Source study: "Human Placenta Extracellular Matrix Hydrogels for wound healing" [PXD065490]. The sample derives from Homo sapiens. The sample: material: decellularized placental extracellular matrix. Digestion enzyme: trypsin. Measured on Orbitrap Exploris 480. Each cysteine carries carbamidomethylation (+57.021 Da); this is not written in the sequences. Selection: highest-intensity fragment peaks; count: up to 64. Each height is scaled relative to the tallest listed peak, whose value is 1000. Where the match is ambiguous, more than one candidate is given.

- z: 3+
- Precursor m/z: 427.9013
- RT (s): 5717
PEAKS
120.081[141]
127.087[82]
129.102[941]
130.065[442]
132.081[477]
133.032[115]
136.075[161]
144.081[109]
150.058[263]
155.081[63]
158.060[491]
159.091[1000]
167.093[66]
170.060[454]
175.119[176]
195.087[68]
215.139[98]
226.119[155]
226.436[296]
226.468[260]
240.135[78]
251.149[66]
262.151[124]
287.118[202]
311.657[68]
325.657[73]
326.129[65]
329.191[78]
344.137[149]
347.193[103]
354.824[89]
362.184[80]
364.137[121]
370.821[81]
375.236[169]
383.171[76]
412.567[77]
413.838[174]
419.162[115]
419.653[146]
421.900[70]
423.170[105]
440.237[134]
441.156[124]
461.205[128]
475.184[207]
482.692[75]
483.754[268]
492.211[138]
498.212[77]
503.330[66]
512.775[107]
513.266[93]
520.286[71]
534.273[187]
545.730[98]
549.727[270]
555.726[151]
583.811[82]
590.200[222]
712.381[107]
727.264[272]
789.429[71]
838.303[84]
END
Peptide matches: {"ELHLDGNKISR": "medium, 80%"}
Observed mass: 1280.682 Da
Marked peaks: y1 175.119, a2 215.139, y2 262.151, y6-NH3²⁺ 329.191, y9³⁺ 347.193, b3-H2O 362.184, y3 375.236, precursor-H2O³⁺ 421.900, y4 503.330, y9²⁺ 520.286, y7 789.429